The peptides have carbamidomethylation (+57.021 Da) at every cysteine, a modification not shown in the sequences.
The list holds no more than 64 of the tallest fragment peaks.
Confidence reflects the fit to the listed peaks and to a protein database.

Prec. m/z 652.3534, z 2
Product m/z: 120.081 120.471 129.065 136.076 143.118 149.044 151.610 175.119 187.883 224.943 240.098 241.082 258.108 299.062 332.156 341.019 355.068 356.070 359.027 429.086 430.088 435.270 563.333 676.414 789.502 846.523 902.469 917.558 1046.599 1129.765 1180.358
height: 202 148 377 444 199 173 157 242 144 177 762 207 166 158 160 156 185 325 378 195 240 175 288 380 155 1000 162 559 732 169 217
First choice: EQEAGLLQFLR - confident
Modified residues: none; Chemical formula: C58H94N16O18; Theoretical neutral mass: 1302.6932 Da; Precursor error: -0.7 ppm; Intensity explained: 58%; Source protein: Hsp70-binding protein 1 (HSPBP1, Q9NZL4); Position in protein: 218-228; Species: Homo sapiens; Observed mass: 1302.692 Da; Order not fixed by the main ion series: E1-Q2, F9-L10
Peak identities:
175.12 → y1
435.27 → y3
563.33 → y4
676.41 → y5
789.50 → y6
846.52 → y7
917.56 → y8
1046.60 → y9
258.11 → b2
240.10 → b2-H2O
241.08 → b2-NH3
129.07 → int. AG
120.08 → immonium F

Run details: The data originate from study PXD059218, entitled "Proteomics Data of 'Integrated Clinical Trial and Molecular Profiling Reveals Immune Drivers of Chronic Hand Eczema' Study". The specimen is from Homo sapiens. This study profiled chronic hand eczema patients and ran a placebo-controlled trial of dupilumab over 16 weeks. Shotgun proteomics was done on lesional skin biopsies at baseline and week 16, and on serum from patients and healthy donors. Recorded for this sample: material: skin. Peptides were produced with trypsin as the protease. Precursors were fragmented using HCD; instrument: Orbitrap Exploris 480.